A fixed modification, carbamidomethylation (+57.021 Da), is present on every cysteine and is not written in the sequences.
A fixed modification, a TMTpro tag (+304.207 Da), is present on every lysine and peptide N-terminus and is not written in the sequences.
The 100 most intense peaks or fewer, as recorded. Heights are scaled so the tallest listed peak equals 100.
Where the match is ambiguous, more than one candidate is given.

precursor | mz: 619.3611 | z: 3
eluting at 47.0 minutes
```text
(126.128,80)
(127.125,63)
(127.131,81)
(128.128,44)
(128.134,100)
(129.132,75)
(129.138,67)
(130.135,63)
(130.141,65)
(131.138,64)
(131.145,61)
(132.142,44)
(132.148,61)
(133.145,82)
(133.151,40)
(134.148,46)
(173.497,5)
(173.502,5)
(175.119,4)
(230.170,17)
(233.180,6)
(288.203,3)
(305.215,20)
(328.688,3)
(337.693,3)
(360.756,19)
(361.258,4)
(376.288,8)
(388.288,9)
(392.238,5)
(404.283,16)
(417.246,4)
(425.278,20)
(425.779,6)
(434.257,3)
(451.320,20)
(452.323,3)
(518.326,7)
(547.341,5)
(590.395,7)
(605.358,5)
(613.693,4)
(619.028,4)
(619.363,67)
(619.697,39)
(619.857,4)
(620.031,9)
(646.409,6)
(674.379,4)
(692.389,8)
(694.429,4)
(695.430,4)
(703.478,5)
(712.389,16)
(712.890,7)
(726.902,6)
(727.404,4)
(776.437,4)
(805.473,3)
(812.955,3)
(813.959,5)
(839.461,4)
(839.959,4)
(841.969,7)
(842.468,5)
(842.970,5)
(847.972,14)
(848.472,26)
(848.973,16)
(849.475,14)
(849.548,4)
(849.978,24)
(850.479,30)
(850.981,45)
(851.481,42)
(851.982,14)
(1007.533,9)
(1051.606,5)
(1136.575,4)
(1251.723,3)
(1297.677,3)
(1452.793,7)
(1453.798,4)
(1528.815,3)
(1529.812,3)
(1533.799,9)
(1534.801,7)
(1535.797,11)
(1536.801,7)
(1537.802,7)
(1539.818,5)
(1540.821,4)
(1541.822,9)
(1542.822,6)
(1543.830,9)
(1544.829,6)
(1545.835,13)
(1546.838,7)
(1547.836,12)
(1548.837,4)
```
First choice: VNSSLSDELRK
Certainty: 99%
Mods: only the fixed ones | Elemental formula: C67[13C]14H140N18[15N]4O26 | Theoretical neutral mass: 1855.0660 Da | Bond coverage: 8 of 10 | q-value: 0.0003 | Protein match: ARF GTPase-activating protein GIT1 (Git1, Q9Z272) | Species: Rattus norvegicus | Neutral mass: 1855.061 Da
Matched peaks: 451.320 [y1], 360.756 [y3++], 849.548 [y4], 425.278 [y4++], 1051.606 [y6], 1251.723 [y8], 1452.793 [y10], 726.902 [y10++], 404.283 [b1], 518.326 [b2], 605.358 [b3], 692.389 [b4], 805.473 [b5], 1007.533 [b7], 1136.575 [b8], 590.395 [y2-NH3], 703.478 [y3-NH3], 674.379 [b4-H2O], 376.288 [a1], 613.693 [prec-NH3+++], 619.363 [prec+++], 305.215 [intact tag], 126.128 [tag reporter], 127.125 [tag reporter], 127.131 [tag reporter], 128.128 [tag reporter], 128.134 [tag reporter], 129.132 [tag reporter], 129.138 [tag reporter], 130.135 [tag reporter], 130.141 [tag reporter], 131.138 [tag reporter], 131.145 [tag reporter], 132.142 [tag reporter], 132.148 [tag reporter], 133.145 [tag reporter], 133.151 [tag reporter], 134.148 [tag reporter], 361.258 [y3++ isotope], 425.779 [y4++ isotope], 452.323 [y1 isotope], 619.697 [prec+++ isotope], 620.031 [prec+++ 2nd isotope], 727.404 [y10++ isotope], 1453.798 [y10 isotope]

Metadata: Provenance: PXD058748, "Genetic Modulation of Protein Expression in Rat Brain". The origin of the sample is Rattus norvegicus. Conditions of this sample: material: whole brain. The proteins had been digested by trypsin. Precursors were fragmented using HCD; instrument: Orbitrap Fusion.